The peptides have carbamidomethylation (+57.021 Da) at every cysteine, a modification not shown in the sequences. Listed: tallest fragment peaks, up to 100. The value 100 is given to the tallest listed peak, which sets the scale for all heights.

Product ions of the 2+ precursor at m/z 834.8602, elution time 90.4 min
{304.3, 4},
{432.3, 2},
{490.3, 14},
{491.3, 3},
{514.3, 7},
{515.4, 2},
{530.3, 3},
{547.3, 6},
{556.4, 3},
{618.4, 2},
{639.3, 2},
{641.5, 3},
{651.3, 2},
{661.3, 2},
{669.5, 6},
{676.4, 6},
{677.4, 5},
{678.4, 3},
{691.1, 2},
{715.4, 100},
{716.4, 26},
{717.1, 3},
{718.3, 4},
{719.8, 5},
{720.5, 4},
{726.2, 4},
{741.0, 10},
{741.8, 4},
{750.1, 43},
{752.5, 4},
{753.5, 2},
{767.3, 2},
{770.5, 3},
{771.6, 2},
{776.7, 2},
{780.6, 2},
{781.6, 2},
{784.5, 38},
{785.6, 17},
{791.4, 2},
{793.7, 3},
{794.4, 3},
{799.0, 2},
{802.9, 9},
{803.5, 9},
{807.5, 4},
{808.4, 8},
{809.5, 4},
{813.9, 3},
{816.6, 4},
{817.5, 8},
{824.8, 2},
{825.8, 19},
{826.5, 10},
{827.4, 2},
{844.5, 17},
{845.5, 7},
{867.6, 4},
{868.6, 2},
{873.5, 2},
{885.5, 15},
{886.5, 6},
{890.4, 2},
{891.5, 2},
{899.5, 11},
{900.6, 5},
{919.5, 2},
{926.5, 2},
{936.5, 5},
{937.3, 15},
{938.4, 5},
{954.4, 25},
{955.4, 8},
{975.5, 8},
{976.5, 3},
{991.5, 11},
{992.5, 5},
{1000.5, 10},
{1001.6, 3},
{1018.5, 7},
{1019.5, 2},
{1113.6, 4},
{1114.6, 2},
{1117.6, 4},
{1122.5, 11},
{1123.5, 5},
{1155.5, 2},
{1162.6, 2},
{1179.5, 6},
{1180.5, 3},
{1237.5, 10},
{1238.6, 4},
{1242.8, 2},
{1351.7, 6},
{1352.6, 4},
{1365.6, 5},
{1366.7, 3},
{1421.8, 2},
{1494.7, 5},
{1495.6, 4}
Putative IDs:
* VAFNDMM[+15.9949]EPQWER [medium, 80%]
* VAFNDM[+15.9949]MEPQWER [very low, 15%]
Same sequence; the site is what is uncertain.
Neutral mass: 1667.706 Da
Assignments, taking the likeliest candidate: {"y2": 304.3, "b4": 432.3, "y3": 490.3, "y3 iso1": 491.3, "b5-NH3": 530.3, "b5": 547.3, "y4": 618.4, "b6-NH3": 661.3, "y10^2": 676.4, "y5": 715.4, "y5 iso1": 716.4, "y11-H2O^2": 741.0, "y11^2": 750.1, "b7-NH3": 808.4, "b7-NH3 iso1": 809.5, "parent-H2O^2": 825.8, "y6": 844.5, "y6 iso1": 845.5, "b8-H2O": 936.5, "b8-NH3": 937.3, "b8-NH3 iso1": 938.4, "b8": 954.4, "b8 iso1": 955.4, "y7": 991.5, "y7 iso1": 992.5, "y8": 1122.5, "y8 iso1": 1123.5, "b10": 1179.5, "b10 iso1": 1180.5, "y9": 1237.5, "y9 iso1": 1238.6, "y10": 1351.7, "y10 iso1": 1352.6, "b11": 1365.6, "b11 iso1": 1366.7, "b12": 1494.7, "b12 iso1": 1495.6}

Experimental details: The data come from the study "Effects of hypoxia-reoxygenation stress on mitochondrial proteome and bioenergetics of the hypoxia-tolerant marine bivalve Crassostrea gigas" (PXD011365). Taxon: Magallana gigas. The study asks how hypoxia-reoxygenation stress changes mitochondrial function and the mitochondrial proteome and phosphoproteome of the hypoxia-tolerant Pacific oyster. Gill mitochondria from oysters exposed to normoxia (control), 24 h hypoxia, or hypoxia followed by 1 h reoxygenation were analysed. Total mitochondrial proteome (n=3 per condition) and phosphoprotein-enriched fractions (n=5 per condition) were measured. Experimental condition: material: gill mitochondria; extract: phosphoprotein-enriched mitochondrial proteins. Proteolysis: trypsin. MS2 fragmentation method: CID. MS2 resolution: low (0.5 m/z tolerance).